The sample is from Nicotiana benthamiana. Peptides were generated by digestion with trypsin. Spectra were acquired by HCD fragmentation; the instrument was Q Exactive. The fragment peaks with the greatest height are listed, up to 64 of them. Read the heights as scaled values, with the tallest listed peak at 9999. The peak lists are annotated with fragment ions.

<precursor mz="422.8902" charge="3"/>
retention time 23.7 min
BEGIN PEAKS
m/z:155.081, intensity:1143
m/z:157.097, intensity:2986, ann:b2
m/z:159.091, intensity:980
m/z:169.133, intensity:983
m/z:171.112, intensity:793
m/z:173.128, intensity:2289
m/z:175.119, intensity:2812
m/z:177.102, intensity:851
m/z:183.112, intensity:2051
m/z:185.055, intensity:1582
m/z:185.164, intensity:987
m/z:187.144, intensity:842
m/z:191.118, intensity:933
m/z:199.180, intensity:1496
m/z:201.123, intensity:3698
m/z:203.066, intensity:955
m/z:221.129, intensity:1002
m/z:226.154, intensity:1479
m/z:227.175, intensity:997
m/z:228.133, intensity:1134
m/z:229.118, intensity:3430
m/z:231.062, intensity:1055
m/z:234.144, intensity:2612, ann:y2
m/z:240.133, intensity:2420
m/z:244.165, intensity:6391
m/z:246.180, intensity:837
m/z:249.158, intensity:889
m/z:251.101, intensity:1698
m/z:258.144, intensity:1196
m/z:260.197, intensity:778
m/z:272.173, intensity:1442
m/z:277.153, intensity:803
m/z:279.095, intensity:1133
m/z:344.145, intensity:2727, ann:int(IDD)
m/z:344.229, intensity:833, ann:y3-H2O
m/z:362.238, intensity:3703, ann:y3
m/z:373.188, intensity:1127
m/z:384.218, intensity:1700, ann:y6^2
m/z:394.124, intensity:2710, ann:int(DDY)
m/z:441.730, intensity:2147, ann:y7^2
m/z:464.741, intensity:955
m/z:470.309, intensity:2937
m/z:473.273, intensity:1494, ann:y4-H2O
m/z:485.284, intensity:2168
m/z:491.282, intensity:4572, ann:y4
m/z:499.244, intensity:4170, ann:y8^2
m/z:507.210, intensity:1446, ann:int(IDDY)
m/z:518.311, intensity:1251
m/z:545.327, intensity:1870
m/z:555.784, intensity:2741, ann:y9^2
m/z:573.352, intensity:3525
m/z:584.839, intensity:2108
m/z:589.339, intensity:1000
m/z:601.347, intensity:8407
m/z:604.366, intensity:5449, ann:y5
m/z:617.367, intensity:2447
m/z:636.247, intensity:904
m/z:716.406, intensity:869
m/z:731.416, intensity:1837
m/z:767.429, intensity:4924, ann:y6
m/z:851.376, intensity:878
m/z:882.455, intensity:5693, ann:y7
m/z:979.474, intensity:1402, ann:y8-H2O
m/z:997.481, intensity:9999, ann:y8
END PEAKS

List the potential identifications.
1. GVIDDYLEKSK, probability 0.99

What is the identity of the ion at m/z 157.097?
The ion at m/z 157.097 is b2, corresponding to the first 2 residues (GV), charge 1+.

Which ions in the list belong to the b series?
b2.